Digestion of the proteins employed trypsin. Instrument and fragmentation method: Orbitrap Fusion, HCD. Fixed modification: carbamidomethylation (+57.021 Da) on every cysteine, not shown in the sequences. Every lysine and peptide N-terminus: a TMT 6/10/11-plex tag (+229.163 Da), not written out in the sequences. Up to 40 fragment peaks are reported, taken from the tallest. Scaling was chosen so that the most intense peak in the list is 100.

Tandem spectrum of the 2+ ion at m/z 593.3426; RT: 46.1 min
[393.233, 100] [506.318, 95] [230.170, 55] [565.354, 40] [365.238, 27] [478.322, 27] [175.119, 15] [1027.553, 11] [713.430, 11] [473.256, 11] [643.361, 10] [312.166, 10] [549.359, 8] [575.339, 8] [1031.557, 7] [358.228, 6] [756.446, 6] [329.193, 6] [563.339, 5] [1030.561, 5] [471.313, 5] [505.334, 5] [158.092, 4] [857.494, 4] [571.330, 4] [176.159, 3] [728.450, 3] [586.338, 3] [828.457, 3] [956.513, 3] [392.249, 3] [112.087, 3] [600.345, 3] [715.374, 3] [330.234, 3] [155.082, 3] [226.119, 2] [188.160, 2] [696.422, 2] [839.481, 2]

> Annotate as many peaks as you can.
175.119 y1 +R
329.193 y3 +PG
600.345 y6 +GLT
713.430 y7 +L
828.457 y8 +D
358.228 b1 +Q
473.256 b2 +D
586.338 b3 +L
643.361 b4 +G
756.446 b5 +L
857.494 b6 +T
158.092 y1-NH3
312.166 y3-NH3
839.481 b6-H2O
330.234 a1
728.450 a5
112.087 imm(R-NH3)
230.170 whole tag

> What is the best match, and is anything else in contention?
{"QDLGLTPGR": "firm, 99%"}

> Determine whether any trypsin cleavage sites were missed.
Missed sites: 0.

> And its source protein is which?
Kinesin-like protein (pav, Q8SXT9), residues 462 to 470.

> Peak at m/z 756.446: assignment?
The ion b5 gives the peak at m/z 756.446; it corresponds to the first 5 residues (QDLGL), charge 1+.